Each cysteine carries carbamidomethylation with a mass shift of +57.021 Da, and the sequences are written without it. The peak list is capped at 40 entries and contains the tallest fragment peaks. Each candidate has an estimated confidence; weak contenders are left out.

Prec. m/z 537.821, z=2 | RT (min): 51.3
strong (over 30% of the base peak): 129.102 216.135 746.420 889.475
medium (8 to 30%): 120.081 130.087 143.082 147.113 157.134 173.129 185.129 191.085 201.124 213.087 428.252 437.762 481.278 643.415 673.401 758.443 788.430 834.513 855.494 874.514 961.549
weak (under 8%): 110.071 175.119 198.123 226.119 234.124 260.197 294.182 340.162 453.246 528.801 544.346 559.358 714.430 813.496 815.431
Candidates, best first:
#1 ISKPQNLFK (confidence 0.99)
PTMs: none; Chemical formula: C50H83N13O13; Calculated monoisotopic mass: 1073.6233 Da; Backbone bonds with an ion: 5 of 8; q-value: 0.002; Species: Mus musculus; Order not fixed by the main ion series: P4-L7
Fragment annotation:
y1 147.113
y2 294.182
y6 746.420
y7 874.514
y7^2 437.762
y8 961.549
y8^2 481.278
b2 201.124
y1-H2O 129.102
y1-NH3 130.087
a2 173.129
internal-PQN 340.162
internal-PQNL 453.246
imm(F) 120.081

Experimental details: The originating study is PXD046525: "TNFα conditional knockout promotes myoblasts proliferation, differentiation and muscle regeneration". Organism(s): Mus musculus. Recorded for this sample: material: primary myoblasts; genotype: floxed control (Tnf flox); time: 2 days differentiation; extract: nuclear protein fraction. Cleaved with trypsin. Fragmentation by HCD; spectra measured on Orbitrap Exploris 480.